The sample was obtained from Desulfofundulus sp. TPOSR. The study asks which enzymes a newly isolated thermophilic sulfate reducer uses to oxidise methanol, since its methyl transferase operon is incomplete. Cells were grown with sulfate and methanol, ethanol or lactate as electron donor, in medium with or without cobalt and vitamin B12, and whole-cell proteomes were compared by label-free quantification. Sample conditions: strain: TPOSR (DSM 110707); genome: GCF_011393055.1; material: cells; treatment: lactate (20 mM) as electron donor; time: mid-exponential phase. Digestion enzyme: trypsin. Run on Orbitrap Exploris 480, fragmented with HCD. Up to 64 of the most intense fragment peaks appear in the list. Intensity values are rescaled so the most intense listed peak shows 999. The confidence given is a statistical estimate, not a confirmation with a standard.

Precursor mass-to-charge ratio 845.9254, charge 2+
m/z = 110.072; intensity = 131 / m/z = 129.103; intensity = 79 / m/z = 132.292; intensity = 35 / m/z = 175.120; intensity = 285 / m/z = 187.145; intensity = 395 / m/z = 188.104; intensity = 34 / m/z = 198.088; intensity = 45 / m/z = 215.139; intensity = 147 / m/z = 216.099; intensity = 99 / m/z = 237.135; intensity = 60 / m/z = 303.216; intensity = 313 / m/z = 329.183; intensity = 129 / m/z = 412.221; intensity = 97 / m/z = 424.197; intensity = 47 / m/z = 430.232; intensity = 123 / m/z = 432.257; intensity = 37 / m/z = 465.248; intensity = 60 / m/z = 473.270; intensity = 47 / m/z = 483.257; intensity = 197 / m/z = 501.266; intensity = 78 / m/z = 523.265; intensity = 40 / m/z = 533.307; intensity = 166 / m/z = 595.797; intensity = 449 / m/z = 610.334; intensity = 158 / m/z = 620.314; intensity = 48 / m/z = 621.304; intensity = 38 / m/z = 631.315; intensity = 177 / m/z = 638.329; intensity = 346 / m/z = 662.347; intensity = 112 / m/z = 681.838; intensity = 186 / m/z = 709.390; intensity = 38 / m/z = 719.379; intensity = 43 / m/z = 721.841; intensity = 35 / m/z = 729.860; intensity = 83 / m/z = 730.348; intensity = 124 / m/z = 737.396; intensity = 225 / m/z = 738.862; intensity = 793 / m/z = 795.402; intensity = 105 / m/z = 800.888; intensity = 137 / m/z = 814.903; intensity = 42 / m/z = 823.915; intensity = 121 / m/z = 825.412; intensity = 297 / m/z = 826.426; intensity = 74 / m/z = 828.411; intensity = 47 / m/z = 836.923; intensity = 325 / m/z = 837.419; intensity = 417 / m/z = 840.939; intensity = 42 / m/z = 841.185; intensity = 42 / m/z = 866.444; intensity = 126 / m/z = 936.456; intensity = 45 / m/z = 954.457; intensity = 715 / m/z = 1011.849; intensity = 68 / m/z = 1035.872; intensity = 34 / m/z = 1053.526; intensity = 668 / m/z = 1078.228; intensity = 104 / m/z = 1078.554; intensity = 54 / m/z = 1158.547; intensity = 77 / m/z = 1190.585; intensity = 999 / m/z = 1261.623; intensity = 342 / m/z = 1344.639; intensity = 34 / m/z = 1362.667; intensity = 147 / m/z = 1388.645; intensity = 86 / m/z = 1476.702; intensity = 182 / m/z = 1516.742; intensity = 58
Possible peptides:
- TINTAHVEYETEKR | very strong, 99%
Modifications: none; Molecular formula: C72H115N21O26; Monoisotopic mass: 1689.8322 Da; Precursor mass error: +2.4 ppm; Explained intensity: 90%; Cleavages seen: 13 of 13; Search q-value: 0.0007; Protein match: Elongation factor Tu (tuf, A0A1M6M036); Residues: 62-75; Peptide ends: one end was not made by the enzyme; Residues the ladder does not order: none
Assigned peaks: immonium H = 110.07 | y1+ = 175.12 | a2+ = 187.15 | internal-NT-CO = 188.10 | internal-NT-H2O = 198.09 | b2+ = 215.14 | internal-NT = 216.10 | internal-HV = 237.14 | y2+ = 303.22 | b3+ = 329.18 | b4-H2O+ = 412.22 | internal-NTAH = 424.20 | b4+ = 430.23 | y3+ = 432.26 | b5-H2O+ = 483.26 | b5+ = 501.27 | y4+ = 533.31 | y9++ = 595.80 | a6+ = 610.33 | b6-H2O+ = 620.31 | b6-NH3+ = 621.30 | y10++ = 631.32 | b6+ = 638.33 | y5+ = 662.35 | y11++ = 681.84 | b7-H2O+ = 719.38 | y12-H2O++ = 729.86 | y12-NH3++ = 730.35 | b7+ = 737.40 | y12++ = 738.86 | y13++ = 795.40 | y6+ = 825.41 | precursor-H2O++ = 836.92 | precursor-NH3++ = 837.42 | b8+ = 866.44 | y7-H2O+ = 936.46 | y7+ = 954.46 | y8+ = 1053.53 | b10+ = 1158.55 | y9+ = 1190.59 | y10+ = 1261.62 | y11+ = 1362.67 | b12+ = 1388.65 | y12+ = 1476.70 | b13+ = 1516.74